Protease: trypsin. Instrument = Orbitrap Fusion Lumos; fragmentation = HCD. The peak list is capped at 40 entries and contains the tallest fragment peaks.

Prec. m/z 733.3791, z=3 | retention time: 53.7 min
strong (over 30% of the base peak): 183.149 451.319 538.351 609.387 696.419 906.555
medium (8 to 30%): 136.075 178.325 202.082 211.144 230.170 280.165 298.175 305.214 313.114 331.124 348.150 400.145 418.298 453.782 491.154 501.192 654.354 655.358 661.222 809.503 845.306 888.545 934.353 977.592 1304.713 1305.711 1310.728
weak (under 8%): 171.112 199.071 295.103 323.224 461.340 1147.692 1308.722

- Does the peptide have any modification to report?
  Yes. Present: acetylation on the N-terminus, carbamidomethylation on C4 and a TMTpro tag on K19.

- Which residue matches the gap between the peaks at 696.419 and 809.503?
  The residue mass of leucine or isoleucine (L/I) is 113.084, which matches the gap of 113.084.

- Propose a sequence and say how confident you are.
  1) (+42.01)-SSNC(+57.02)TSTTAVAVAPLSASK(+304.21) | high

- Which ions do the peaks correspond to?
    451.319 y1
  538.351 y2
  609.387 y3
  696.419 y4
  809.503 y5
  906.555 y6
  453.782 y6²⁺
  977.592 y7
  1147.692 y9
  331.124 b3
  491.154 b4
  888.545 y6-H2O
  199.071 b2-H2O
  313.114 b3-H2O
  661.222 b6-H2O
  934.353 b9-H2O
  171.112 int. AV
  183.149 int. PL-CO
  202.082 int. SN
  211.144 int. PL
  280.165 int. PLS-H2O
  298.175 int. PLS
  305.214 intact tag

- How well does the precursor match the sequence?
  m/z (calc) = 733.3813; error = -3.0 ppm.

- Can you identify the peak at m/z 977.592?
  The peak at m/z 977.592 is y7: the last 7 residues (APLSASK), charge 1+.

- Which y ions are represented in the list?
  y1, y2, y3, y4, y5, y6, y7 and y9.

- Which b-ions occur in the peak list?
  b3 and b4.